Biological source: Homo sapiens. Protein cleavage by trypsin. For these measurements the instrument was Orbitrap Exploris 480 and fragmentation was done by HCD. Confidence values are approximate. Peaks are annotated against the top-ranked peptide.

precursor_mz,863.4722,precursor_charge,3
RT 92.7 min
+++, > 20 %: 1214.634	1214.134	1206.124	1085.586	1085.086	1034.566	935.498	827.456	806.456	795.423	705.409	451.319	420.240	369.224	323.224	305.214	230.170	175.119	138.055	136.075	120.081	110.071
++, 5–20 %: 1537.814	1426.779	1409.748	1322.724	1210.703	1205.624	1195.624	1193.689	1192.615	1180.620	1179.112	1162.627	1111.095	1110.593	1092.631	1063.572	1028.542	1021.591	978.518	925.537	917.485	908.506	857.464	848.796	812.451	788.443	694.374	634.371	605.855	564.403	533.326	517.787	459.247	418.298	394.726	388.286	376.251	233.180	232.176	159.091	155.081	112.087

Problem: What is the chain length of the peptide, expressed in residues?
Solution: 20 amino acid residues.

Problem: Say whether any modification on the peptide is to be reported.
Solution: Yes, list a TMTpro tag on the N-terminus.

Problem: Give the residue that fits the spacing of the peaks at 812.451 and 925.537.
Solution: The interval measures 113.086 and matches leucine or isoleucine (L/I), residue mass 113.084.

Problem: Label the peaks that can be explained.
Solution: 1085.59: y19 2+ M+1, 369.22: y3, 935.50: b6, 1085.09: y19 2+, 175.12: y1, 305.21: whole tag, 1034.57: b7, 420.24: b1, 705.41: b4, 827.46: y14 2+, 795.42: y6-NH3, 806.46: b5, 605.86: y10 2+, 159.09: W immonium, 634.37: b3, 908.51: y7-NH3, 1111.10: b17 2+ M+1, 1409.75: y12-NH3, 1537.81: y13-NH3, 1162.63: b8, 812.45: y6, 925.54: y7, 788.44: b5-H2O, 533.33: b2, 1028.54: y18 2+, 1322.72: y11-NH3, 694.37: y5-NH3, 1210.70: y10, 1426.78: y12, 857.46: p-H2O 3+, 112.09: R-NH3 immonium, 1092.63: y9-NH3, 1021.59: y8-NH3, 917.49: b6-H2O, 1110.59: b17 2+

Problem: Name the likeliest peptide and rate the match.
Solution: (+304.21)-DLTATEVQSETALLTWRPPR - very strong, 99%

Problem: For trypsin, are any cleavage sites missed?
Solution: The peptide contains none.